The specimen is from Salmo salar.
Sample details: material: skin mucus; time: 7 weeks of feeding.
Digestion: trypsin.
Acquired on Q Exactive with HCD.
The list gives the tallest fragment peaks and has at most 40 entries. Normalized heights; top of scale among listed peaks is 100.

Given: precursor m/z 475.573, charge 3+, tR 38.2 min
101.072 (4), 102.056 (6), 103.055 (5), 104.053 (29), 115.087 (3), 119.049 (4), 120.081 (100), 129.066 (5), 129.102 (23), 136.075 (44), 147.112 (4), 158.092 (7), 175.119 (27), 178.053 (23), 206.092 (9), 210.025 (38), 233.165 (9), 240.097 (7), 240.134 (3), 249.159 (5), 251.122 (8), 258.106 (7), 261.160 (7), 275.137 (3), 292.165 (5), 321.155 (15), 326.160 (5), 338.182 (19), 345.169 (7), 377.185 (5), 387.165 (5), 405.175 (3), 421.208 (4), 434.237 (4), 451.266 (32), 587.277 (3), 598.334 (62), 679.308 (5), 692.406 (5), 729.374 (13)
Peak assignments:
- y1, 175.119
- y2, 338.182
- y3, 451.266
- y4, 598.334
- y5, 729.374
- b2, 292.165
- b3, 421.208
- b4++, 275.137
- y1-NH3, 158.092
- y2-NH3, 321.155
- y3-NH3, 434.237
- b5-NH3, 679.308
- int FL-CO, 233.165
- int EQ-H2O, 240.097
- int EQ, 258.106
- int FL, 261.160
- int EQF-H2O, 387.165
- int EQF, 405.175
- immonium Q, 101.072
- immonium E, 102.056
- immonium M, 104.053
- immonium F, 120.081
- immonium Y, 136.075
Top hit: YKEQFMFLYR 99%
Modifications: none
Elemental formula: C69H97N15O16S
Calculated monoisotopic mass: 1423.6958 Da
Bonds covered: 8 of 9
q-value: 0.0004
Precursor neutral mass: 1423.697 Da
Order not fixed by the main ion series: Y1-K2